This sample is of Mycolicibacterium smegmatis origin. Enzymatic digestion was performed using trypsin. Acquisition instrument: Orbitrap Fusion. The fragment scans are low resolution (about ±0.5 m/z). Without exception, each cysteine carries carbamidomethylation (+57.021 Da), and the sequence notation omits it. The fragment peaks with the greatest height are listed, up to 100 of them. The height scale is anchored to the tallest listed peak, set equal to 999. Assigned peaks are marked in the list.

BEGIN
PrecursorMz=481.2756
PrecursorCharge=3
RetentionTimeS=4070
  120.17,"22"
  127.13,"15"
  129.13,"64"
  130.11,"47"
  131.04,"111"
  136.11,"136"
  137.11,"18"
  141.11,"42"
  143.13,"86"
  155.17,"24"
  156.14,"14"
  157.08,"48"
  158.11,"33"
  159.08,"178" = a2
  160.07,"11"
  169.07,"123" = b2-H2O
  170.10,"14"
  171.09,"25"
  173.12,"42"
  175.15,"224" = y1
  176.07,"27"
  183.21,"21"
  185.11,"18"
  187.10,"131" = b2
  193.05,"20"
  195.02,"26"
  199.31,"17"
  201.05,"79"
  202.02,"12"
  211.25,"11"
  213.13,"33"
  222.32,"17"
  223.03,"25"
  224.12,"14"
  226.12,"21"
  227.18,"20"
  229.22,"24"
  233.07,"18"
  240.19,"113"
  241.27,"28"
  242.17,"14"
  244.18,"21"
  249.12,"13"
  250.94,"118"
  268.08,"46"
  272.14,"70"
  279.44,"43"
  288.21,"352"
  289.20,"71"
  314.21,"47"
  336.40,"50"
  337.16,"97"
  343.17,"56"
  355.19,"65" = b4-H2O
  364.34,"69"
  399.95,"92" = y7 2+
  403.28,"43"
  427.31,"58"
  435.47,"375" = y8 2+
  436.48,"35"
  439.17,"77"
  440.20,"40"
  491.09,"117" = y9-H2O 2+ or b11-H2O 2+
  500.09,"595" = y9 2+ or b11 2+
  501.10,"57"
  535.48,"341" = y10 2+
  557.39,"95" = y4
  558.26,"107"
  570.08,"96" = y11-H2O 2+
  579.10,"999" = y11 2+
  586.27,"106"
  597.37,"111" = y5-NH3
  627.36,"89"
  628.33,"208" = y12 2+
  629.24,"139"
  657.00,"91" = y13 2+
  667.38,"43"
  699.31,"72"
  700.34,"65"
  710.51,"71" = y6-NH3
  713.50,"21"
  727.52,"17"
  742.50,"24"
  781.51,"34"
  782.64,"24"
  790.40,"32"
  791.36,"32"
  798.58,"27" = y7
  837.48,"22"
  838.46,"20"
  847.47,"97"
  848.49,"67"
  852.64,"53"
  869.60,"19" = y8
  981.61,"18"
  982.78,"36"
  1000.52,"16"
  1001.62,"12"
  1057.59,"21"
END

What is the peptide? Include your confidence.
EGVSAEAALGLLRR (confidence 99%)

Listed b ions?
b2.

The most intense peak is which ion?
That peak, m/z 579.10, is y11 2+: the last 11 residues (SAEAALGLLRR), charge 2+.

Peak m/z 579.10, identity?
At m/z 579.10 the ion is y11 2+, which denotes the last 11 residues (SAEAALGLLRR), charge 2+.

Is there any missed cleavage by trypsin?
The chain stayed uncut after R13, which makes 1.